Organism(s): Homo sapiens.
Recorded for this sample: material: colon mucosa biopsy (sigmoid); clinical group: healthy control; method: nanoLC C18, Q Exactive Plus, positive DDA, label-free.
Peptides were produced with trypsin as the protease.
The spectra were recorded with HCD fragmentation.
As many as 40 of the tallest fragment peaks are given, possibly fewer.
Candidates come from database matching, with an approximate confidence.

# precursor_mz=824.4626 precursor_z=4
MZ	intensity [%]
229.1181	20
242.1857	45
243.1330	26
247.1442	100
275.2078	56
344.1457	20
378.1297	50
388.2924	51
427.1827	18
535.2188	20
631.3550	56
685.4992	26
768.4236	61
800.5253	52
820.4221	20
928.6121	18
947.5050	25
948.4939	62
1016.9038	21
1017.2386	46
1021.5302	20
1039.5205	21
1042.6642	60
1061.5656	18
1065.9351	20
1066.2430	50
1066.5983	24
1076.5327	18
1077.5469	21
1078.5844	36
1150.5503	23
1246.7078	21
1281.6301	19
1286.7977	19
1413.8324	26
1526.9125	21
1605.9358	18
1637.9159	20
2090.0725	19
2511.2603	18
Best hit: VFDDLTLHKTDLEIQIEELNKDLALLKK
ID confidence: 0.90
Close rivals: nothing close
Formula: C149H248N36O47; Intensity explained: 43%; Source protein: Keratin, type I cytoskeletal 20 (KRT20, P35900); Position in protein: 179-206
Labelled peaks: {"b2": 247.1442, "y2": 275.2078, "int DDL": 344.1457, "int FDD": 378.1297, "y3": 388.2924, "y6": 685.4992, "y7": 800.5253, "y8": 928.6121, "y26^3+": 1016.9038, "y26^3+ isotope": 1017.2386, "y9": 1042.6642, "y12": 1413.8324, "y13": 1526.9125}